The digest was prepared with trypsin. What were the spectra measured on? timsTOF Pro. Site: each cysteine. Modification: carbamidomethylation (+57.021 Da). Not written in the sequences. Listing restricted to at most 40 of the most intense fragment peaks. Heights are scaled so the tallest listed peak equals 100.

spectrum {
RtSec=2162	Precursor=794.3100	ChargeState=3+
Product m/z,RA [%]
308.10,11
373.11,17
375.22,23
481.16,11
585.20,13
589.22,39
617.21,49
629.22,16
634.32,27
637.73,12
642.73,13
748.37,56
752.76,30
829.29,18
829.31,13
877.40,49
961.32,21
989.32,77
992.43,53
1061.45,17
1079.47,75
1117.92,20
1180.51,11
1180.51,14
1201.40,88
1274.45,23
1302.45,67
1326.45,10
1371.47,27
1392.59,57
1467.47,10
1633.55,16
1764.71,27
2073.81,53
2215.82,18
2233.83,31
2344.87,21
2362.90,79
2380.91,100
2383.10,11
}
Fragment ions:
308.10 b2
373.11 internal PDC
375.22 y3
585.20 internal PDCPD
589.22 a5
617.21 b5
634.32 y5
642.73 b11-H2O^2
748.37 y6
752.76 b13^2
829.29 b7
877.40 y7
961.32 a8
989.32 b8
992.43 y8
1061.45 y9-H2O
1079.47 y9
1180.51 y10
1201.40 b10
1274.45 a11
1302.45 b11
1371.47 b12-H2O
1392.59 y12
1633.55 b14
1764.71 y15
2073.81 y18
2215.82 y19-H2O
2233.83 y19
2380.91 p
Rank 1: FCDGHPDCPDTSDENCVDLK - 99%
Mods: only the fixed ones
Molecular formula: C95H141N27O39S3
Monoisotopic mass: 2379.9042 Da
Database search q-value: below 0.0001
Precursor neutral mass: 2379.908 Da